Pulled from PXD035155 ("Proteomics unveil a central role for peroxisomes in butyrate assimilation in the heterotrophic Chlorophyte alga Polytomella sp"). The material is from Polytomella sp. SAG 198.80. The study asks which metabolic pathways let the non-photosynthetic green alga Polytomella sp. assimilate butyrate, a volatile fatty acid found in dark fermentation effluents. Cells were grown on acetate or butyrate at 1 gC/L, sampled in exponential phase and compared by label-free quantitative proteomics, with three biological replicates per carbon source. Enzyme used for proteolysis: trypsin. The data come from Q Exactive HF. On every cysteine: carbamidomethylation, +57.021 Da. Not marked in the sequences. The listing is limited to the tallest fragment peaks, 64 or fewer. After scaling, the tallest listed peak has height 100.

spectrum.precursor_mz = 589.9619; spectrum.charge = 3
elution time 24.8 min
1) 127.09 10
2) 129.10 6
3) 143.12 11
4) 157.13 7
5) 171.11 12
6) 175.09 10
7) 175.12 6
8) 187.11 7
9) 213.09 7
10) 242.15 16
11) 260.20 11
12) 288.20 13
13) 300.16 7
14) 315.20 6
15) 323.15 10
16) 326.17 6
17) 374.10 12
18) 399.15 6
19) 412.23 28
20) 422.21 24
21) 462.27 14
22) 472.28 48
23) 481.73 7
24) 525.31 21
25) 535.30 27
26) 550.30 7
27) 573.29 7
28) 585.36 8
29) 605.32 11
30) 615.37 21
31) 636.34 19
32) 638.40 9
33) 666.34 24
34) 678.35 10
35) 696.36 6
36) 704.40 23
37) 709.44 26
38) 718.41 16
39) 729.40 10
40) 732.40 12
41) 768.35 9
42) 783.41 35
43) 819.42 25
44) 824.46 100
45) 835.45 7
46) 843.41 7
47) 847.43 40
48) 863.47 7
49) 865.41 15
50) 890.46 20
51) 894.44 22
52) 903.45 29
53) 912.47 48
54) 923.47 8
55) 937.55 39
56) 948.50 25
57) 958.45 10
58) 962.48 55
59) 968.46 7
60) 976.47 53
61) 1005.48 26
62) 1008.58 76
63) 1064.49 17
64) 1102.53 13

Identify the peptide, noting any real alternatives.
#1 NHAVIMPDADIESTVR (secure, 99%)

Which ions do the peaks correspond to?
175.12 y1 +R
462.27 y4 +STV
704.40 y6 +IE
819.42 y7 +D
890.46 y8 +A
1005.48 y9 +D
1102.53 y10 +P
323.15 b3 +NHA
422.21 b4 +V
535.30 b5 +I
666.34 b6 +M
1064.49 b10
573.29 y5-H2O

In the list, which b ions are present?
b3, b4, b5, b6 and b10.

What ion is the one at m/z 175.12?
The peak at m/z 175.12 comes from y1, that is, the last residue (R), charge 1+.